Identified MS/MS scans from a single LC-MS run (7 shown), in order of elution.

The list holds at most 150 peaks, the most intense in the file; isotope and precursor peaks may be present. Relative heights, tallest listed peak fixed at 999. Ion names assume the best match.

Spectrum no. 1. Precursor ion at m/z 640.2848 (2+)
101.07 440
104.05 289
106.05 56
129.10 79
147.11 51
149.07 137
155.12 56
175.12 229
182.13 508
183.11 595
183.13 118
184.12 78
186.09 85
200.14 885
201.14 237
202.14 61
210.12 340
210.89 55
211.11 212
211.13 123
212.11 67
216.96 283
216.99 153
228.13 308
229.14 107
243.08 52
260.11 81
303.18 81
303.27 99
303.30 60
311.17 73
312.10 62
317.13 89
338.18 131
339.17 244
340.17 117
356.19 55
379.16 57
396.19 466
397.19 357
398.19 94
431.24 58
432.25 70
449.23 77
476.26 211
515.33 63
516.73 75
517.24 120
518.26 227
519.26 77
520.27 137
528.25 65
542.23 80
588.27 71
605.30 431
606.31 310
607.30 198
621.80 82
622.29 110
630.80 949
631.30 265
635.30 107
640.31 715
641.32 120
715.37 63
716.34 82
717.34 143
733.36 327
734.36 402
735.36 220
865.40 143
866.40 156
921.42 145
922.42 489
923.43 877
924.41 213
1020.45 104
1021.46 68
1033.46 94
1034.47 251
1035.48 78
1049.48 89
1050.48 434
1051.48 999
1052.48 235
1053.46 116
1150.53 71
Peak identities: 147.11 (y1), 449.23 (y4), 520.27 (y5), 635.30 (y6), 734.36 (y7), 1020.45 (y10), 260.11 (b2), 129.10 (y1-H2O), 716.34 (y7-H2O), 717.34 (y7-NH3), 243.08 (b2-NH3), 101.07 (immonium Q), 104.05 (immonium M), 735.36 (y7 iso1), 1021.46 (y10 iso1)
Match: MQDGNVDASQSK, good
Formula: C49H82N16O22S; Share of listed intensity explained: 13%; Bond coverage: 6 of 11; Source protein: Plasma membrane calcium-transporting ATPase 2 (ATP2B2, Q01814); Order not fixed by the main ion series: M1-Q2, D3-N5, S9-S11

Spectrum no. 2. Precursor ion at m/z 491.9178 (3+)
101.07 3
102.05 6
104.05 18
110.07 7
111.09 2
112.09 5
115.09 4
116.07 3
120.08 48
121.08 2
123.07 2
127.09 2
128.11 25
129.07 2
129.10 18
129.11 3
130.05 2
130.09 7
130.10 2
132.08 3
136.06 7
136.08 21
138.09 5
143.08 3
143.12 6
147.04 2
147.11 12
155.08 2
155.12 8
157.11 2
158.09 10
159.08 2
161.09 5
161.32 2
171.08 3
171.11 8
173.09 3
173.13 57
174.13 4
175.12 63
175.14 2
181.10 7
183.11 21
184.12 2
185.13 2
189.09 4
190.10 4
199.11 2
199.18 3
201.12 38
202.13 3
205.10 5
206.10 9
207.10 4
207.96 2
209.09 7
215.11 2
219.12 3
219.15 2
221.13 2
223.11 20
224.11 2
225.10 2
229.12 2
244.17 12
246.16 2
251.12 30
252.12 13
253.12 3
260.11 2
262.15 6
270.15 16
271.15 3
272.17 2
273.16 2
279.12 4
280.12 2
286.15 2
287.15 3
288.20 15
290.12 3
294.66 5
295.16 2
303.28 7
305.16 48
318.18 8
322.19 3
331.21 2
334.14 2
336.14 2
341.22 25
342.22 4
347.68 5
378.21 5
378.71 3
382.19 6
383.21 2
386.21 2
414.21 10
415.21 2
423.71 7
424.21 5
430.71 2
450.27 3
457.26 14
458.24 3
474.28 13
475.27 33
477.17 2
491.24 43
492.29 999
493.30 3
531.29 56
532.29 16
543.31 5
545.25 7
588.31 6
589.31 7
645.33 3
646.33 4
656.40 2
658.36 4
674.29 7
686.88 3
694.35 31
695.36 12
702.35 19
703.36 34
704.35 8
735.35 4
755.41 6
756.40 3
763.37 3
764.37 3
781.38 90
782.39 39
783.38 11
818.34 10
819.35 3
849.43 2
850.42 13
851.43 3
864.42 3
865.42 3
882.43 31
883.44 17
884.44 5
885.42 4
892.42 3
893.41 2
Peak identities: 147.11 (y1), 244.17 (y2), 341.22 (y3), 171.11 (y3 2+), 543.31 (y5), 656.40 (y6), 414.21 (b3), 545.25 (b4), 674.29 (b5), 818.34 (b7), 129.10 (y1-H2O), 130.09 (y1-NH3), 386.21 (a3), 101.07 (immonium Q), 102.05 (immonium E), 104.05 (immonium M), 112.09 (immonium R-NH3), 342.22 (y3 iso1), 415.21 (b3 iso1), 819.35 (b7 iso1)
Match: RQEMESGITTPPK, good
Formula: C61H104N18O22S; Share of listed intensity explained: 7%; Bond coverage: 8 of 12; Source protein: Neurofibromin (NF1, P21359); Order not fixed by the main ion series: R1-E3, S6-G7

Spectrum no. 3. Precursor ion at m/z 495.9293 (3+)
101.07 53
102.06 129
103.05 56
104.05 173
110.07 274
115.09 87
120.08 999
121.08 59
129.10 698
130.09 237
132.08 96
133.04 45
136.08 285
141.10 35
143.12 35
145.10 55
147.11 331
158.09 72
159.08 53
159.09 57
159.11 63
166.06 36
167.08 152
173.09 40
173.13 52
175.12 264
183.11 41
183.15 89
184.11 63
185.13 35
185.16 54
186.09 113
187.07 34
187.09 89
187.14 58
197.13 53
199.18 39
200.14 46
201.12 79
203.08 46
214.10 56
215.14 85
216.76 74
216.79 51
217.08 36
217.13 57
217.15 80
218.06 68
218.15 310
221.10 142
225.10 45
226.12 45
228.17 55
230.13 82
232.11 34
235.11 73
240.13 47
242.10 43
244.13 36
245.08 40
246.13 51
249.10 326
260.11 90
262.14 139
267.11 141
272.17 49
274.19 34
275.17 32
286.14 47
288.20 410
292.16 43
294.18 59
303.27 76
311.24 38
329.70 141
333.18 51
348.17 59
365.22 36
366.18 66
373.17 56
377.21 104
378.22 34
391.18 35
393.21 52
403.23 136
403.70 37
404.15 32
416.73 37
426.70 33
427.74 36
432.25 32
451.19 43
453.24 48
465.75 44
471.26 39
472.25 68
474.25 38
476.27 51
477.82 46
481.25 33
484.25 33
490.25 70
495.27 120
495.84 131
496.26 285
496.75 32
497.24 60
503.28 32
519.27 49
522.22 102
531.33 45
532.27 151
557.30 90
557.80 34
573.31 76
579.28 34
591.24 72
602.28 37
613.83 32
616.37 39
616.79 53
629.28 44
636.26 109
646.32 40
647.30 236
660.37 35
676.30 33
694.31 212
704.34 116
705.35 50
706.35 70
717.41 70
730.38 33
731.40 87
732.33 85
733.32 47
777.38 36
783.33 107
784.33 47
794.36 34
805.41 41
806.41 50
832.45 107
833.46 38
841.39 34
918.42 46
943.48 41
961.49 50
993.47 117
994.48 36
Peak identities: 147.11 (y1), 218.15 (y2), 333.18 (y3), 432.25 (y4), 503.28 (y5), 616.37 (y6), 717.41 (y7), 427.74 (y8 2+), 471.26 (y9 2+), 557.30 (y11 2+), 613.83 (y12 2+), 260.11 (b2), 129.10 (y1-H2O), 130.09 (y1-NH3), 200.14 (y2-H2O), 201.12 (y2-NH3), 242.10 (b2-H2O), 426.70 (b8-H2O 2+), 101.07 (a1), 232.11 (a2), 104.05 (immonium M), 110.07 (immonium H), 557.80 (y11 2+ iso1)
Match: QMLTASHTLAVDAK, good
Formula: C63H108N18O21S; Share of listed intensity explained: 22%; Bond coverage: 11 of 13; Source protein: Protein-tyrosine kinase 2-beta (PTK2B, Q14289); Order not fixed by the main ion series: Q1-M2, T4-A5
Likely co-fragmented peptide: KYTGEDFDEDLR/3 at m/z 496.56, with 175.12 (y1), 288.20 (y2), 292.16 (b2), 393.21 (b3), 532.27 (y4), 579.28 (b5), 647.30 (y5), 694.31 (b6), 794.36 (y6)

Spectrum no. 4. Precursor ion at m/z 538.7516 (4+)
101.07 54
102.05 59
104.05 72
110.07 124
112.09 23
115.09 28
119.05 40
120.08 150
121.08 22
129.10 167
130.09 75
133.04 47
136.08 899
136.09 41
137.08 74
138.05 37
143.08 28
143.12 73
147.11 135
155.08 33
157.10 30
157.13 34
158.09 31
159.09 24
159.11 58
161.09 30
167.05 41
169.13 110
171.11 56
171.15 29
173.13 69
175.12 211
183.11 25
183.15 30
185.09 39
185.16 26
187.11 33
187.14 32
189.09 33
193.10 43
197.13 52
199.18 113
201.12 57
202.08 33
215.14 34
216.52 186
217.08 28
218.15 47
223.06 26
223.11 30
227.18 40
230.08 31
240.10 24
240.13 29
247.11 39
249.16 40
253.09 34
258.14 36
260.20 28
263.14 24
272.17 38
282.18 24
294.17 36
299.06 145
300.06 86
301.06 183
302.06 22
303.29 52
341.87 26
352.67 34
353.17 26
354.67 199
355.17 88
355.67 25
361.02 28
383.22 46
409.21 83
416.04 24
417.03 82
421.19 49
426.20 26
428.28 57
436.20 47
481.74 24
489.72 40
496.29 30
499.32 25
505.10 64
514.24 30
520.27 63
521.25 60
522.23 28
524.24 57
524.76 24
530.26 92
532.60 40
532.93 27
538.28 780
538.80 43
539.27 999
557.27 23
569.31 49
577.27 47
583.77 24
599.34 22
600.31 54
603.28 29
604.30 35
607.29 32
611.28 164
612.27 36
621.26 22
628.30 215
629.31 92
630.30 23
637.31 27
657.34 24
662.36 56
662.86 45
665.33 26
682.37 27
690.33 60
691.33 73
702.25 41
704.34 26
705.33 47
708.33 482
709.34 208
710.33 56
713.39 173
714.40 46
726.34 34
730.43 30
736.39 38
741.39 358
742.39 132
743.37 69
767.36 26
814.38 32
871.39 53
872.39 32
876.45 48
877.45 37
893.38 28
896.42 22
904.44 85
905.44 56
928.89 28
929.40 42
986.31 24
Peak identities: 175.12 (y1), 383.22 (y3), 496.29 (y4), 743.37 (y6), 814.38 (y7), 893.38 (y15 2+), 928.89 (y16 2+), 489.72 (y17 4+), 197.13 (b2), 705.33 (b13 2+), 158.09 (y1-NH3), 726.34 (y6-NH3), 169.13 (a2), 101.07 (immonium Q), 110.07 (immonium H), 112.09 (immonium R-NH3), 133.04 (immonium C(cam))
Match: VPVASC(cam)AQHLDC(cam)ASC(cam)LAHR, good
Formula: C87H142N30O28S3; Share of listed intensity explained: 9%; Bond coverage: 8 of 18; Source protein: Plexin-B1 (PLXNB1, O43157); Order not fixed by the main ion series: V1-P2, S5-C12, S14-C15, A17-H18
Likely co-fragmented peptide: ERPSSAIYPSDSFR/3 at m/z 537.93, with 611.28 (y5), 628.30 (b6), 708.33 (y6), 741.39 (b7), 871.39 (y7)

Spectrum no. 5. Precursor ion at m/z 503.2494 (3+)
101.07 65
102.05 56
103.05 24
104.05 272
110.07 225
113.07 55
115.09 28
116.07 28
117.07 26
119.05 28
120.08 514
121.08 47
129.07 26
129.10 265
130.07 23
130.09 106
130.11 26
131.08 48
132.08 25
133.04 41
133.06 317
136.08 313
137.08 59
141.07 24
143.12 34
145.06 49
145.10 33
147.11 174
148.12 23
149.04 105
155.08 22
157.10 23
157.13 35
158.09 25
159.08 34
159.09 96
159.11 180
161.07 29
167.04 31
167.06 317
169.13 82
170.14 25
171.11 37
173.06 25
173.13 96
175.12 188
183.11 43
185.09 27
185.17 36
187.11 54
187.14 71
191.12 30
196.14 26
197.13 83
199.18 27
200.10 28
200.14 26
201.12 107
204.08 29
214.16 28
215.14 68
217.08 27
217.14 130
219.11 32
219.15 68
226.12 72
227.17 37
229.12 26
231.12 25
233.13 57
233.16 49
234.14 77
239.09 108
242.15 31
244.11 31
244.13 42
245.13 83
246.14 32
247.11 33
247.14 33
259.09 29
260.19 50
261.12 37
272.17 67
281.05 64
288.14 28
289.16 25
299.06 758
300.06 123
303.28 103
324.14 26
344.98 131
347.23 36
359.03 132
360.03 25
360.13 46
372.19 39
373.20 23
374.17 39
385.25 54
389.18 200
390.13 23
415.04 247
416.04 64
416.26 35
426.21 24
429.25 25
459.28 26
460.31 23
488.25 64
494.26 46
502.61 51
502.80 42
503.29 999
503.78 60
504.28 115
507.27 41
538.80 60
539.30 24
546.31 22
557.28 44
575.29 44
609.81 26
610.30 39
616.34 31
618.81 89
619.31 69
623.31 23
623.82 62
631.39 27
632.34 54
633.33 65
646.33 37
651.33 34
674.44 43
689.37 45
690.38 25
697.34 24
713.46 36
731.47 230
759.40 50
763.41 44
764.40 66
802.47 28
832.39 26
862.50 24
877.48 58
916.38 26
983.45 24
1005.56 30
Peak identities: 175.12 (y1), 507.27 (y4), 764.40 (y6), 877.48 (y7), 1005.56 (y8), 538.80 (y9 2+), 618.81 (y10 2+), 173.06 (b2), 158.09 (y1-NH3), 609.81 (y10-H2O 2+), 610.30 (y10-NH3 2+), 983.45 (b9-H2O), 145.06 (a2), 244.13 (a3), 101.07 (immonium Q), 102.05 (immonium E), 120.08 (immonium F), 133.04 (immonium C(cam)), 121.08 (immonium F iso1), 539.30 (y9 2+ iso1), 619.31 (y10 2+ iso1)
Match: DGVC(cam)AQIEKNFAR, good
Formula: C63H102N20O21S; Share of listed intensity explained: 14%; Bond coverage: 8 of 12; Source protein: CaM kinase-like vesicle-associated protein (CAMKV, Q8NCB2); Order not fixed by the main ion series: D1-G2, E8-K9, N10-A12

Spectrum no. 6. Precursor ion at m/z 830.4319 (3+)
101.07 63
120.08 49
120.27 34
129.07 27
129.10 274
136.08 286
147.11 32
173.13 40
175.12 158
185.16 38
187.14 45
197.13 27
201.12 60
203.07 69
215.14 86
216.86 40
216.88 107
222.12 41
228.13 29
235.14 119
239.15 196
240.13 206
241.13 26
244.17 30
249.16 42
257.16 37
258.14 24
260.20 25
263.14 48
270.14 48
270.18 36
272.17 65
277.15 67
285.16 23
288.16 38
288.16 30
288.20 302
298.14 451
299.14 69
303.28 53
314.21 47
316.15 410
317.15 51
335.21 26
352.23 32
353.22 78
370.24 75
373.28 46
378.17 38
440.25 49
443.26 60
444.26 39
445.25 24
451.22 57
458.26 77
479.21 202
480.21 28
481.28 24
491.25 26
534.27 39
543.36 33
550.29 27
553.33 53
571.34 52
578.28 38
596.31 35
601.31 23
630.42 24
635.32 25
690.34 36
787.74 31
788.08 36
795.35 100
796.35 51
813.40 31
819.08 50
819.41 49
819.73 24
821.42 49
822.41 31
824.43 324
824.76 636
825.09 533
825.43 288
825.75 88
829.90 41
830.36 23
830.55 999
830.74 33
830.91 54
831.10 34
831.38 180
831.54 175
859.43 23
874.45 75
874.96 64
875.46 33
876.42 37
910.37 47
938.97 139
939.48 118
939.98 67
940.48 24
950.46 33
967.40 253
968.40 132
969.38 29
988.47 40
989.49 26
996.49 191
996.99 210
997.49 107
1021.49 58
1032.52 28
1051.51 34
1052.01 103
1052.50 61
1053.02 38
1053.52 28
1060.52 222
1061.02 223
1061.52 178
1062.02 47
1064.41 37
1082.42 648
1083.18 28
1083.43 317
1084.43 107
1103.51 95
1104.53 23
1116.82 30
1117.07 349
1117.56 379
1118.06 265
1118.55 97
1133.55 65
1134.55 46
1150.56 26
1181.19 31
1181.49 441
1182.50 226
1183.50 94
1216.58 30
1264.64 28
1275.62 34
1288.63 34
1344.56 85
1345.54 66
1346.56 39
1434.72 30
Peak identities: 175.12 (y1), 821.42 (y7), 950.46 (y8), 1021.49 (y9), 1150.56 (y10), 874.45 (y15 2+), 938.97 (y16 2+), 996.49 (y17 2+), 1060.52 (y18 2+), 1117.07 (y19 2+), 257.16 (b2), 370.24 (b3), 1051.51 (y18-H2O 2+), 1052.01 (y18-NH3 2+), 239.15 (b2-H2O), 240.13 (b2-NH3), 120.08 (b2-H2O 2+), 352.23 (b3-H2O), 353.22 (b3-NH3), 481.28 (b4-NH3), 596.31 (b5-NH3), 1032.52 (b18-NH3 2+), 101.07 (a1), 824.43 (precursor-H2O 3+), 824.76 (precursor-NH3 3+), 136.08 (immonium Y), 241.13 (b2-NH3 iso1), 825.09 (precursor-NH3 3+ iso1), 825.43 (precursor-NH3 3+ iso2), 874.96 (y15 2+ iso1), 875.46 (y15 2+ iso2), 939.48 (y16 2+ iso1), 939.98 (y16 2+ iso2), 940.48 (y16 2+ iso3), 996.99 (y17 2+ iso1), 997.49 (y17 2+ iso2), 1061.02 (y18 2+ iso1), 1061.52 (y18 2+ iso2), 1062.02 (y18 2+ iso3), 1117.56 (y19 2+ iso1), 1118.06 (y19 2+ iso2)
Match: QKLQDETNLRLEAENNLAAYR, firm
Formula: C105H173N33O37; Share of listed intensity explained: 39%; Bond coverage: 10 of 20; Source protein: Glial fibrillary acidic protein (GFAP, P14136); Order not fixed by the main ion series: Q1-K2, T7-L11, N15-Y20
Likely co-fragmented peptide: DSLYVDGDC(cam)TMDIR/2 at m/z 830.35, with 203.07 (b2), 288.20 (y2), 316.15 (b3), 479.21 (b4), 534.27 (y4), 578.28 (b5), 635.32 (y5), 795.35 (y6), 967.40 (y8), 1082.42 (y9), 1181.49 (y10), 1344.56 (y11)

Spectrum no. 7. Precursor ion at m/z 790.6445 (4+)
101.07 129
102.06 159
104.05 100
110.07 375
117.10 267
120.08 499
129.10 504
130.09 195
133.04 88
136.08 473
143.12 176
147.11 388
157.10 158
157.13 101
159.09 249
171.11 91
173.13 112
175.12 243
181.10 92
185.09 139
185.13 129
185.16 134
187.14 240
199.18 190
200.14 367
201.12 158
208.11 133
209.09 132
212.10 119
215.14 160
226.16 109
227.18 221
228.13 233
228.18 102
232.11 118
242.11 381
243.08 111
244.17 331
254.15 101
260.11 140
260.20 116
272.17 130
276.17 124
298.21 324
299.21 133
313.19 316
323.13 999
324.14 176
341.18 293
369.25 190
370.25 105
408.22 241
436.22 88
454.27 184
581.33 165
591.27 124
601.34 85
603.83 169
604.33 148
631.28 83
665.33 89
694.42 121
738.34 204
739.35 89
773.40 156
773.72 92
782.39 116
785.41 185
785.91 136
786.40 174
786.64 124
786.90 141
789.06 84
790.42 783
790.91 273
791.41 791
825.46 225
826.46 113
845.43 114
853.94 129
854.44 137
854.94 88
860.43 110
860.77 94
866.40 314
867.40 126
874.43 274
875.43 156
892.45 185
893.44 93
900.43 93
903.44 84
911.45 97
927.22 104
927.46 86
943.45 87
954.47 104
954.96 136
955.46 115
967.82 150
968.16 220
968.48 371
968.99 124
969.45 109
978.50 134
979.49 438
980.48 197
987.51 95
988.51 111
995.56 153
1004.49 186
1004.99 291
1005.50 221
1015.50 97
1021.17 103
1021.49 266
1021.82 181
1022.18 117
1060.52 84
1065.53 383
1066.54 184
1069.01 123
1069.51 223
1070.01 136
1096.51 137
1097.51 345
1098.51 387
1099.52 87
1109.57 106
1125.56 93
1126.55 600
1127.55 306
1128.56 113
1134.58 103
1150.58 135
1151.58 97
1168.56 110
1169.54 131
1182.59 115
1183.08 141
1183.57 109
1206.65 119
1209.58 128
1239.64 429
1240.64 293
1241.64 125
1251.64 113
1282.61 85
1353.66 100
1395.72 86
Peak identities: 147.11 (y1), 260.20 (y2), 581.33 (y5), 694.42 (y6), 825.46 (y7), 995.56 (y9), 1206.65 (y11), 603.83 (y11 2+), 785.41 (y14 2+), 853.94 (y15 2+), 911.45 (y16 2+), 1004.49 (y17 2+), 1069.01 (y18 2+), 1125.56 (y19 2+), 1182.59 (y20 2+), 129.10 (y1-H2O), 130.09 (y1-NH3), 254.15 (y4-NH3 2+), 845.43 (y15-NH3 2+), 1060.52 (y18-NH3 2+), 208.11 (b2-H2O), 209.09 (b2-NH3), 323.13 (b3-NH3), 436.22 (b4-NH3), 665.33 (b6-H2O), 892.45 (b8-H2O), 1134.58 (b10-H2O), 900.43 (b15-NH3 2+), 101.07 (a1), 786.40 (precursor-NH3 4+), 102.06 (immonium E), 104.05 (immonium M), 110.07 (immonium H), 136.08 (immonium Y), 159.09 (immonium W), 324.14 (b3-NH3 iso1), 604.33 (y11 2+ iso1), 785.91 (y14 2+ iso1), 826.46 (y7 iso1), 854.44 (y15 2+ iso1), 854.94 (y15 2+ iso2), 893.44 (b8-H2O iso1), 1004.99 (y17 2+ iso1), 1005.50 (y17 2+ iso2), 1069.51 (y18 2+ iso1), 1070.01 (y18 2+ iso2), 1183.08 (y20 2+ iso1)
Match: QPNLETINLEWDHPEHPNGIMIGYTLK, firm
Formula: C142H215N37O43S; Share of listed intensity explained: 31%; Bond coverage: 14 of 26; Source protein: Neurofascin (NFASC, O94856); Order not fixed by the main ion series: Q1-I7, P14-H16, P17-N18, G19-I20, G23-T25

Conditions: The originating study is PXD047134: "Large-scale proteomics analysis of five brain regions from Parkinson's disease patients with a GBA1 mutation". Sample origin: Homo sapiens. Sample details: material: brain tissue; clinical group: control. The digesting enzyme was trypsin. Mass spectrometer Q Exactive HF, fragmentation HCD.